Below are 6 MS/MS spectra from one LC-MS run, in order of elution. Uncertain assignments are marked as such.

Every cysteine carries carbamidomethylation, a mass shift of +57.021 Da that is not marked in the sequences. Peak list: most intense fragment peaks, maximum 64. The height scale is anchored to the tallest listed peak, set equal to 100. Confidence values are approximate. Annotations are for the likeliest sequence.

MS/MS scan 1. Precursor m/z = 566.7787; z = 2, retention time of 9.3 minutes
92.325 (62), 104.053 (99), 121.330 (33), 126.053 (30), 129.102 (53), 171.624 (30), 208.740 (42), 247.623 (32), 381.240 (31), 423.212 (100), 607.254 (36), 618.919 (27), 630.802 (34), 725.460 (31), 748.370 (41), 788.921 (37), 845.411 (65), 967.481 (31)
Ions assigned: y6 (748.370) | y7 (845.411) | y7(2+) (423.212) | a2 (129.102) | imm. M (104.053)
Best hit: GVMPPECSKK
Estimated probability: 0.60
Neutral mass: 1131.543 Da

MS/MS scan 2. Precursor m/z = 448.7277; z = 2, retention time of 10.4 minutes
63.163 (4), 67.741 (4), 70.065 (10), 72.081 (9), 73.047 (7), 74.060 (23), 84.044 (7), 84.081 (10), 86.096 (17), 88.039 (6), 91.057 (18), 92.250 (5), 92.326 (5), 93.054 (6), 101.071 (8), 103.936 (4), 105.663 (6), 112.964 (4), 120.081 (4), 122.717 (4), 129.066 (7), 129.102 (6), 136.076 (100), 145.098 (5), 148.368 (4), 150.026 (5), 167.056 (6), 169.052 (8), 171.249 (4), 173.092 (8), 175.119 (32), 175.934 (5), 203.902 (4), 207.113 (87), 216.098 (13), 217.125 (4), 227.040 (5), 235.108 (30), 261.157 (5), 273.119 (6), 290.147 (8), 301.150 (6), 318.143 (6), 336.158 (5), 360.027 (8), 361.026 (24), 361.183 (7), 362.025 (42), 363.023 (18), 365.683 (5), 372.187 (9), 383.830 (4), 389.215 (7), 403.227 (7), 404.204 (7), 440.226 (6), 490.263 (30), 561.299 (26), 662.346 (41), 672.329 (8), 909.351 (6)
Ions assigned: y1 (175.119) | y2 (290.147) | y3 (389.215) | y4 (490.263) | y5 (561.299) | y6 (662.346) | b2 (235.108) | b3 (336.158) | y2-NH3 (273.119) | y3-NH3 (372.187) | y7-H2O(2+) (404.204) | b3-H2O (318.143) | a2 (207.113) | int(TA-CO) (145.098) | int(TA) (173.092) | imm. V (72.081) | imm. T (74.060) | imm. D (88.039) | imm. Y (136.076)
Best hit: AYTATVDR
Estimated probability: 0.99
Intensity explained: 56% | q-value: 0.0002 | Neutral mass: 895.441 Da

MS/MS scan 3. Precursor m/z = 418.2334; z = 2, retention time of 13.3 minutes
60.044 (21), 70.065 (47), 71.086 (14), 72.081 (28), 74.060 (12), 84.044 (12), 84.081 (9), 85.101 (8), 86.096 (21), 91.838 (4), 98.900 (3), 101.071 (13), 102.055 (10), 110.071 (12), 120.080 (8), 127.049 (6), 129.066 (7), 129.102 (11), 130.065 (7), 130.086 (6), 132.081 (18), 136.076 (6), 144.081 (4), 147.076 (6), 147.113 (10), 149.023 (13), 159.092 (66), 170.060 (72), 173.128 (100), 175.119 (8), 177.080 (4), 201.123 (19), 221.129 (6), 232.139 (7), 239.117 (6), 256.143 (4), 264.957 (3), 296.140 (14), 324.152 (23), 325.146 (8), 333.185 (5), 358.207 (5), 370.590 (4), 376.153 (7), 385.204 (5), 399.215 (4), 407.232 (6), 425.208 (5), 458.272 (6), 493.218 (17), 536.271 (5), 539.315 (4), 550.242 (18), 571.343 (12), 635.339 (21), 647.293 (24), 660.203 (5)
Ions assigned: y1 (147.113) | y3 (407.232) | y4 (536.271) | y5 (635.339) | b2 (201.123) | y1-H2O (129.102) | y1-NH3 (130.086) | y5-CH4SO (571.343) | a1 (74.060) | a2 (173.128) | int(VEM(ox)) (376.153) | imm. V (72.081) | imm. E-H2O (84.044) | imm. K-NH3 (84.081) | imm. L/I (86.096) | imm. E (102.055)
Best hit: TVVEM(ox)LK
Estimated probability: 0.95
Intensity explained: 36% | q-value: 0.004 | Neutral mass: 834.452 Da
Likely co-fragmented peptide: WPGCTGR/2 at m/z 417.19, with y1 (175.119) | y2 (232.139) | y3 (333.185) | y4 (493.218) | y5 (550.242) | y6 (647.293)

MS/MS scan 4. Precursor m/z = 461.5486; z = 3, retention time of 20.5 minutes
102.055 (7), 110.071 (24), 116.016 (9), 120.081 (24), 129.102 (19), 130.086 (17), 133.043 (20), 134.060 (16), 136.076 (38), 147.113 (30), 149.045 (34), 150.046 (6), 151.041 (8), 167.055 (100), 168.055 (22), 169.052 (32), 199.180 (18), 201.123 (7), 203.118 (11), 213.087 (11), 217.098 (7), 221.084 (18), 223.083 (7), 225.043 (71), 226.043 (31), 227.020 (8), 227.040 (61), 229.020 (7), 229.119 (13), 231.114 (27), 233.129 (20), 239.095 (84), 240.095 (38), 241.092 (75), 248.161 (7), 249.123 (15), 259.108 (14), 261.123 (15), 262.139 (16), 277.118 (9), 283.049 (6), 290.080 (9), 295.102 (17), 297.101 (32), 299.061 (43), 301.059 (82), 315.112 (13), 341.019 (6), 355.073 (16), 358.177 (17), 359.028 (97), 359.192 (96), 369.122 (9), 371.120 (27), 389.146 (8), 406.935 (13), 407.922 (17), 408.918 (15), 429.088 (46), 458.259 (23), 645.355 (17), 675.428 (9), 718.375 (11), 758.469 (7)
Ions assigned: y1 (147.113) | y2 (262.139) | y3 (359.192) | y4 (458.259) | y6 (718.375) | b2 (277.118) | y1-H2O (129.102) | y1-NH3 (130.086) | b2-H2O (259.108) | b3-H2O (358.177) | a1 (102.055) | a2 (249.123) | imm. F (120.081) | imm. C(cam) (133.043) | imm. Y (136.076)
Best hit: EFVECPYVPDK
Estimated probability: 0.99
Intensity explained: 22% | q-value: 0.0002 | Neutral mass: 1381.624 Da

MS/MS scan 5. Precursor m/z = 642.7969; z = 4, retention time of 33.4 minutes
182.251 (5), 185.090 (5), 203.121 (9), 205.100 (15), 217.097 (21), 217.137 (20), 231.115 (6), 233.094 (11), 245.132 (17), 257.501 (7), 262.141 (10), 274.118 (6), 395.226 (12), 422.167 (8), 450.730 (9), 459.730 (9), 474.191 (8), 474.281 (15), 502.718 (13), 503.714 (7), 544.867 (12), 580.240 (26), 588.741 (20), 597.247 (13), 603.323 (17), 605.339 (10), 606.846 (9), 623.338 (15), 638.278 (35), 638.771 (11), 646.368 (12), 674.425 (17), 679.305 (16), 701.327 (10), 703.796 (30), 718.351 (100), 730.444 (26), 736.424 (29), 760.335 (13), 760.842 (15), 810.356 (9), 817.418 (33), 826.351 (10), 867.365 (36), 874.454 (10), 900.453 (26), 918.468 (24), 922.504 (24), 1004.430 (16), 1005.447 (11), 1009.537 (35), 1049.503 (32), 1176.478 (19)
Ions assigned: y2 (262.141) | y3 (422.167) | y5 (580.240) | y6 (679.305) | y7 (810.356) | y8 (867.365) | y9 (1004.430) | y9(2+) (502.718) | y11 (1176.478) | y11(2+) (588.741) | y12(2+) (638.278) | y13(2+) (703.796) | y14(2+) (760.335) | b4 (474.281) | b5 (603.323) | b6 (718.351) | b7 (817.418) | b8 (918.468) | b8(2+) (459.730) | b9 (1049.503) | b6-NH3 (701.327) | b8-H2O (900.453) | b8-H2O(2+) (450.730) | int(MV-CO) (203.121) | int(TM-CO) (205.100) | int(MI-CO) (217.137) | int(MV) (231.115) | int(TM) (233.094) | int(MI) (245.132) | y14(2+) M+1 (760.842)
Best hit: RGIFEDVTMIMVGDHGMVGTCDK
Estimated probability: 0.99
Intensity explained: 66% | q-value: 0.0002 | Neutral mass: 2567.158 Da

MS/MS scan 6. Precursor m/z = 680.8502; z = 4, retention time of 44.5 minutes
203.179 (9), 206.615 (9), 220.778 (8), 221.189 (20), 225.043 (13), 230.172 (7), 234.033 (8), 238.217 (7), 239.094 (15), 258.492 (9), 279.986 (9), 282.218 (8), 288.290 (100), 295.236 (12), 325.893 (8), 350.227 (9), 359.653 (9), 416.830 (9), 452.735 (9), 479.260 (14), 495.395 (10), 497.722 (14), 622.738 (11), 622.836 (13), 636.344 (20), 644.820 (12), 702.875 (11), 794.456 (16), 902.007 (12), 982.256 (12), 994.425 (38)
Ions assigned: y8 (994.425) | y8(2+) (497.722) | b7 (794.456) | b8(2+) (479.260)
Best hit: QERPLAVYVVDMVLLPEEMFGER
Estimated probability: 0.60
Neutral mass: 2719.372 Da

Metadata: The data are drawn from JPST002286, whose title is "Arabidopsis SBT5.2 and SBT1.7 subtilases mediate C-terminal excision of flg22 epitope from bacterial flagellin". Apoplastic fluid or o-chlorophenol-extracted culture medium proteins (or gel pieces) reduced with TCEP, alkylated, Lys-C/trypsin digested, C18 desalted; flagellin digests extracted without trypsin. Nano-LC C18, Q Exactive DDA, HCD top10. Conditions of this sample: organism: Arabidopsis thaliana; strain: Columbia; material: native 2D gel piece of submerged culture medium; genotype: wild type; medium: B5 liquid medium with 1% sucrose; extract: in-gel Lys-C/trypsin digest. Protease used: trypsin. Fragmentation was carried out by HCD, with Q Exactive as the instrument.